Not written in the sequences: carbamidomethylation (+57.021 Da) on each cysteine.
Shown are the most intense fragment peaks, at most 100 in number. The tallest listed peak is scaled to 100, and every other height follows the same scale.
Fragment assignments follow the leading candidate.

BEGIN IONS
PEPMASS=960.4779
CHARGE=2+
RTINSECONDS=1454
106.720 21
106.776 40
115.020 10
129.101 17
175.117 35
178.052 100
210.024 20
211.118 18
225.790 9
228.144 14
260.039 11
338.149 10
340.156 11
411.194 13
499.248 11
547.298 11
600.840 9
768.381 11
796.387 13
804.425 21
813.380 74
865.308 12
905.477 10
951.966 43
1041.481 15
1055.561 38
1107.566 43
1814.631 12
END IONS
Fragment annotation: b_9 813.380, y_9 1107.566, parent-NH3++ 951.966, y_1 175.117, b_2-NH3 211.118, b_11 1041.481, b_2 228.144, b_4-NH3 411.194, b_3-NH3 340.156, b_5 499.248
Assignment: AREAAAAGDVEKATEFQR
Estimated confidence: uncertain
Precursor neutral mass: 1918.941 Da

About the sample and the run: Taxonomy: Streptomyces coelicolor A3(2). Sample conditions: strain: A3(2); material: 70S ribosome fraction; genotype: wild type; treatment: untreated. The digesting enzyme was trypsin. The mass spectrometer used was Q Exactive, with HCD as the fragmentation method.